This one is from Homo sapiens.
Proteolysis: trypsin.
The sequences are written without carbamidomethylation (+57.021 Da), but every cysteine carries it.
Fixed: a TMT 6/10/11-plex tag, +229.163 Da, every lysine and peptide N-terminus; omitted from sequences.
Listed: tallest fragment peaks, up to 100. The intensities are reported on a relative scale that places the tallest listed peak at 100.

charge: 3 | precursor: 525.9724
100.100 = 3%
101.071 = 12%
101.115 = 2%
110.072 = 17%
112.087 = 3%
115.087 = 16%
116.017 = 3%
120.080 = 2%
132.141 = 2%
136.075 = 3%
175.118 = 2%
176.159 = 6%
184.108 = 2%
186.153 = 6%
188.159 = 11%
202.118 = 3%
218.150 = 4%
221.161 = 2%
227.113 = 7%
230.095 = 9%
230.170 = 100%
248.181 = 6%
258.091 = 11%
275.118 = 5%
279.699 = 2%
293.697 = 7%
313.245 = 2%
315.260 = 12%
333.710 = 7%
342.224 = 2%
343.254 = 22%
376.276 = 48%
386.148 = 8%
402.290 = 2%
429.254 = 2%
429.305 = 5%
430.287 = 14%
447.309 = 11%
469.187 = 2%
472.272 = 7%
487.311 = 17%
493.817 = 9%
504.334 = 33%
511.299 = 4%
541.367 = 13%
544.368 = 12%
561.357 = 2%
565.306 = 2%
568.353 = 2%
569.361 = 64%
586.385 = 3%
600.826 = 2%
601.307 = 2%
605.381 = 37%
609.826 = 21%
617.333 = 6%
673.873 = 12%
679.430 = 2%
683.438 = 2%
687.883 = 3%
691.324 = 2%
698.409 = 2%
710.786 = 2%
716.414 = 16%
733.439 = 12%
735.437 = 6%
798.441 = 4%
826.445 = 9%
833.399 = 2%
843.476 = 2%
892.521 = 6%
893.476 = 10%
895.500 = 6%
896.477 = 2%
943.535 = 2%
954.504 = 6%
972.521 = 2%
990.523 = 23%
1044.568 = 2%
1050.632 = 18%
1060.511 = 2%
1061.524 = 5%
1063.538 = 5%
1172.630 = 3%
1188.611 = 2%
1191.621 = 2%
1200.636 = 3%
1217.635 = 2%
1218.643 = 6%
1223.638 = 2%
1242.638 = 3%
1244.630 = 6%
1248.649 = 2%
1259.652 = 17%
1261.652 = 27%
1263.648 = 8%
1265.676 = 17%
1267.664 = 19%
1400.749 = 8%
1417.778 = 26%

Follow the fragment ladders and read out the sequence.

From precursor m/z 525.9724 and charge 3+, the neutral mass comes to 1574.895 Da.

From the C-terminus, the y series, with water plus one proton (19.018) as its origin:
y1 376.276: +357.258 = K(+229.16)
y2 504.334: +128.058 = Q
y3 605.381: +101.047 = T
y4 733.439: +128.058 = Q
y5 893.476: +160.037 = C(+57.02)
y6 990.523: +97.047 = P
Taking the last y ion from MH+ leaves 585.38 = a gap, left open

b ladder (N-terminus first), start = proton (1.007):
b1 343.254: +342.247 = L/I with the terminal +229.16
b2 430.287: +87.033 = S
b3 586.385: +156.098 = R
b4 683.438: +97.053 = P
b5 843.476: +160.038 = C(+57.02)
b 1200.636: +357.160 = a gap, left open
Beyond the last b ion, up to the whole peptide (MH+, less water): 357.26 = K(+229.16)

Result: LSRPCQTQK, 1574.897 Da (calculated). The mass differences alone cannot distinguish L from I.

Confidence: 99%
Peak labels: intact tag 230.170, b3-NH3 569.361, y1 376.276, y3 605.381, y2 504.334, y6 990.523, b1 343.254, y2-NH3 487.311, y4-NH3 716.414, b2 430.287, y4 733.439, a1 315.260, imm. Q 101.071, y5 893.476, b5-NH3 826.445, PCQ internal 386.148, b3++ 293.697, b4-NH3++ 333.710, b6-NH3 954.504, y8++ 617.333, b3 586.385, b8 1200.636, imm. R-NH3 112.087, b4 683.438, b8++ 600.826, a2 402.290, b5 843.476, b4++ 342.224, y6-H2O 972.521, y7-NH3++ 565.306